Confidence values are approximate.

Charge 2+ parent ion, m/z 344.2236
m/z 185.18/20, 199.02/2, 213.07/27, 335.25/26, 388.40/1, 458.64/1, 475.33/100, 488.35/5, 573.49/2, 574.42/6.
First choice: LVSGLAK
Conf.: 0.98
Monoisotopic mass: 686.4327 Da
Bond coverage: 2 of 6
Neutral mass: 686.433 Da
Order not shown by the fragments: S3-K7
Ions assigned: 475.33 (y5), 213.07 (b2), 335.25 (precursor-H2O 2+), 185.18 (a2), 574.42 (y6)

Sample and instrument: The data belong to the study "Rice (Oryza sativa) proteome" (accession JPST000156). The sample originates from Oryza sativa. Conditions of this sample: material: undifferentiated cultured cells; extract: tryptic digest. The proteins underwent trypsin digestion. The instrument in this experiment was LTQ Orbitrap. MS2 resolution: low (0.5 m/z tolerance).